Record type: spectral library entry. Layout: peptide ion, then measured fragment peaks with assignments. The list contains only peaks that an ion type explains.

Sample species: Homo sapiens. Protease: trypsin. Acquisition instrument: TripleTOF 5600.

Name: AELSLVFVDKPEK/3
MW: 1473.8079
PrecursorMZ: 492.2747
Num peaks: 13
86.098 100 L/I immonium
120.083 34 F immonium
129.102 23 y1-H2O
173.092 50 a2
201.088 50 b2
373.214 36 y3
501.305 46 y4
581.335 26 y10²⁺
616.323 26 y5
637.869 63 y11²⁺
715.405 36 y6
862.474 83 y7
961.560 27 y8
Match confidence: 0.99

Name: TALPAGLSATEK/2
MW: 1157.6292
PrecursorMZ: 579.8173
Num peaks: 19
84.082 6 K-NH3 immonium
86.099 26 L/I immonium
129.104 8 y1-H2O
141.102 9 internal PA-CO
145.100 17 a2
147.113 9 y1
169.098 10 internal PA
173.093 31 b2
226.119 10 internal PAG
286.180 10 b3
377.207 9 y3
437.242 45 y9²⁺
493.776 10 y10²⁺
535.277 15 y5
648.366 9 y6
705.364 31 y7
776.414 22 y8
873.456 100 y9
986.560 7 y10
Match confidence: 0.99

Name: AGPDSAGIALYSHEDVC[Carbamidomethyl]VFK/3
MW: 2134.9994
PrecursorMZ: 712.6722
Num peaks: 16
120.082 24 F immonium
294.181 25 y2
428.181 28 b5
481.212 30 b6-H2O
642.286 27 y10²⁺
652.356 24 y5
669.985 30 y18³⁺
670.325 49 y18³⁺ isotope
734.363 30 y12²⁺
819.390 40 y14²⁺
854.911 27 y15²⁺
896.423 73 y7
955.948 33 y17²⁺
1033.475 35 y8
1120.530 100 y9
1467.674 22 y12
Match confidence: 0.99